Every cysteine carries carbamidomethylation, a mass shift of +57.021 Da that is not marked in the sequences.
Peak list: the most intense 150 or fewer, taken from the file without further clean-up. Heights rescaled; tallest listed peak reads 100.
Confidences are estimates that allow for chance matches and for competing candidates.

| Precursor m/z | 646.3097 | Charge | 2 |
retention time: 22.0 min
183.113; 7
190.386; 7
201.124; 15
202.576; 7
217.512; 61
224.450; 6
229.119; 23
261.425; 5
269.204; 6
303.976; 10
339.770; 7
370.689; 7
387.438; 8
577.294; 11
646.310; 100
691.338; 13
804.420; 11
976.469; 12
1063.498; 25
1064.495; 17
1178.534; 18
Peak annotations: 577.29 (y5); 691.34 (y6); 804.42 (y7); 976.47 (y9); 1063.50 (y10); 1178.53 (y11); 229.12 (b2); 201.12 (a2); 646.31 (p 2+); 1064.50 (y10 M+1)
Assignment: IDSGDLNSTNQK (confidence 0.99)
Mods: none
Calculated monoisotopic mass: 1290.6052 Da
Precursor error: -0.3 ppm
Matched intensity: 65%
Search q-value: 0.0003
Species: Danio rerio
Observed mass: 1290.605 Da
Order not fixed by the main ion series: G4-D5, S8-K12

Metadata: Derived from Danio rerio. The sample: material: photoreceptor outer segments (retina); genotype: bbs1 knockout; time: adult, 5 months; extract: sucrose gradient enriched outer segments. Digestion was done with trypsin. The fragmentation method was HCD, and the measurements were made on Q Exactive HF.